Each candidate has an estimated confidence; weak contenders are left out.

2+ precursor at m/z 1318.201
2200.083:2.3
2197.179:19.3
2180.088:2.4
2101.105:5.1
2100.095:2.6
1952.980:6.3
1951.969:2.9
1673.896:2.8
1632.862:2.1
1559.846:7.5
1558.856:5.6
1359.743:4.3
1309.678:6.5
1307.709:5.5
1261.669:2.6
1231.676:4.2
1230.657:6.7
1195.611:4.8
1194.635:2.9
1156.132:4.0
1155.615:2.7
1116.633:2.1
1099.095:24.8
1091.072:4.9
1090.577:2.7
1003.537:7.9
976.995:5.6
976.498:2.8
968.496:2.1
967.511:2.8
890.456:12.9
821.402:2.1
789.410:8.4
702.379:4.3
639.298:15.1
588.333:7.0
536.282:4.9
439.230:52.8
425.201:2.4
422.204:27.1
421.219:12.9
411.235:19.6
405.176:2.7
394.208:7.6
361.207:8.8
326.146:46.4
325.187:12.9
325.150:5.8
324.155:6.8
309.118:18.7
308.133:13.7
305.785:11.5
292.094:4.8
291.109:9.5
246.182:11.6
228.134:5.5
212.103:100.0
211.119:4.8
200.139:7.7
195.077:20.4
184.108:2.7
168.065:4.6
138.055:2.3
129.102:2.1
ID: NPNLPPETVDSLKNILTSNNIDVK
Match confidence: 0.99
Molecular formula: C114H191N31O40
Theoretical neutral mass: 2634.3865 Da
Matched intensity: 84%
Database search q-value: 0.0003
Source protein: Apolipoprotein D (APOD, P05090)
Organism: Homo sapiens
Marked peaks:
y1-H2O 129.102
a2 184.108
b2-NH3 195.077
int. NL-CO 200.139
b2 212.103
int. NL 228.134
y2 246.182
b3-H2O 308.133
b3-NH3 309.118
int. PPE 324.155
int. PNL 325.187
b3 326.146
y3 361.207
a4 411.235
b4-H2O 421.219
b4-NH3 422.204
int. PPET 425.201
b4 439.230
b5 536.282
y5 588.333
int. PPETVD 639.298
y6 702.379
y7 789.410
y8 890.456
b18²⁺ 967.511
y9 1003.537
y20-NH3²⁺ 1090.577
y20-NH3²⁺ iso1 1091.072
y20²⁺ 1099.095
y10 1116.633
y21²⁺ 1155.615
b22²⁺ 1195.611
y11 1230.657
parent-NH3²⁺ 1309.678
y14 1558.856
y14 iso1 1559.846
b15 1632.862
y15 1673.896
y19 2100.095
y19 iso1 2101.105
y20 2197.179

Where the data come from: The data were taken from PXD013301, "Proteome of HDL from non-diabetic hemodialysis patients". Sample organism: Homo sapiens. Experimental condition: material: HDL from plasma; clinical group: hemodialysis, non-diabetic. Cleaved with trypsin. The instrument used was Q Exactive.